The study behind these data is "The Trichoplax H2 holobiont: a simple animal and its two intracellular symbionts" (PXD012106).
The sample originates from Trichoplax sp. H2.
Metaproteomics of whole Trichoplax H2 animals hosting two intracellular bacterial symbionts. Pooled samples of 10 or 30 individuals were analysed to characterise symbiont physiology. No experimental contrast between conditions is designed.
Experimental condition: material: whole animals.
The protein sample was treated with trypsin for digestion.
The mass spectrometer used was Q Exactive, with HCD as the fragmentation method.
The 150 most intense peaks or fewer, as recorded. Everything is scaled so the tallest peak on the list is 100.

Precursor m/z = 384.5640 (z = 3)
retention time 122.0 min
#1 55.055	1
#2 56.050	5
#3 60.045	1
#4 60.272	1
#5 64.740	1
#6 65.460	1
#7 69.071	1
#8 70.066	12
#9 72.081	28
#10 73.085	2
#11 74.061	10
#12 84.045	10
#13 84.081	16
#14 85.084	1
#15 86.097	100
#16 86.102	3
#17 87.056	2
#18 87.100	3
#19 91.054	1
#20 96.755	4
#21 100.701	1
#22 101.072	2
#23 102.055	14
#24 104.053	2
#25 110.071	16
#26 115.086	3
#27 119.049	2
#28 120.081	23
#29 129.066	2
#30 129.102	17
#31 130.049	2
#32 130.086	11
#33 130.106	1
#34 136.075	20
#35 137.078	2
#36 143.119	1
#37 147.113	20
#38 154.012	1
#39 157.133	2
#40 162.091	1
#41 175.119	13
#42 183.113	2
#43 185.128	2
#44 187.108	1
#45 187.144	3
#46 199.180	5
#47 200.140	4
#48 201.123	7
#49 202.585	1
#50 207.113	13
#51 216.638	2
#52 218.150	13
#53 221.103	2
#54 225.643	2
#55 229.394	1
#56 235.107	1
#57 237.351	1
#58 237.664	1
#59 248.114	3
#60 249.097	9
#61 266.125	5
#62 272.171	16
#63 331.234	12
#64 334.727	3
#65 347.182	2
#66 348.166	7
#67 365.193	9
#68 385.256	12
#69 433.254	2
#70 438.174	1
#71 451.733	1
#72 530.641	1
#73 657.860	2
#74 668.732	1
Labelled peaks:
72.081,immonium V
73.085,immonium V iso1
74.061,y1++
84.045,immonium E-H2O
84.081,immonium K-NH3
85.084,immonium K-NH3 iso1
86.097,immonium L/I
87.100,immonium L/I iso1
101.072,a1
102.055,immonium E
110.071,immonium H
129.102,y1-H2O
130.086,y1-NH3
130.106,y1-H2O iso1
147.113,y1
157.133,internal LA-CO
185.128,internal LA
200.140,y2-H2O
201.123,y2-NH3
218.150,y2
248.114,b2-H2O
249.097,b2-NH3
266.125,b2
331.234,y3
347.182,b3-H2O
348.166,b3-NH3
365.193,b3
Putative peptide: QHVIETLLAK
Conf.: 98%
Modifications: none
Chemical formula: C52H90N14O15
Calculated mass: 1150.6710 Da
Mass error: -0.7 ppm
Backbone bonds with an ion: 5 of 9
Protein match: T-complex protein 1 subunit epsilon (TRIADDRAFT_37252, B3RQ14)
Location: 505-514